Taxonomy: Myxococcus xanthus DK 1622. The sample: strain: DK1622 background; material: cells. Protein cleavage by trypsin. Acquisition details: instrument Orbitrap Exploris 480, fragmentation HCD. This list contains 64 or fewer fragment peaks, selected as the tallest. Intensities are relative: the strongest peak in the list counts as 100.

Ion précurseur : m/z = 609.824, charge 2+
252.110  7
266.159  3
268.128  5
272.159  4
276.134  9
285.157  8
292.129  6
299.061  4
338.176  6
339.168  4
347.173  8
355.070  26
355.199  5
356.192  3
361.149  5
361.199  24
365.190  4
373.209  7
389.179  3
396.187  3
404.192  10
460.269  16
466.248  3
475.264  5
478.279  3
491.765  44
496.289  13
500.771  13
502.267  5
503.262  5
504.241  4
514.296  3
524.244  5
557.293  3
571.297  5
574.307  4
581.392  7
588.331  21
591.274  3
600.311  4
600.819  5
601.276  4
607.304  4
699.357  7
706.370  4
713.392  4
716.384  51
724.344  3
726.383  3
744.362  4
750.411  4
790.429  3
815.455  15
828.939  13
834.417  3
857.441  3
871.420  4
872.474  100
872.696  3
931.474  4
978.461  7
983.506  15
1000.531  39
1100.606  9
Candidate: AFQGVQQVWR (confident, 99%)
Modified residues: none
Monoisotopic mass: 1217.6305 Da
Share of listed intensity explained: 58%
Backbone bonds with an ion: 8 of 9
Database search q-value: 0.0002
Annotation: 872.474 -> y7, 716.384 -> y5, 1000.531 -> y8, 361.199 -> y2, 588.331 -> y4, 460.269 -> y3, 815.455 -> y6, 983.506 -> y8-NH3, 500.771 -> y8++, 404.192 -> b4, 276.134 -> int FQ, 285.157 -> int QGV, 347.173 -> b3, 699.357 -> y5-NH3, 503.262 -> b5, 600.819 -> p-H2O++, 475.264 -> a5, 571.297 -> y4-NH3, 574.307 -> y9++, 356.192 -> int VQQ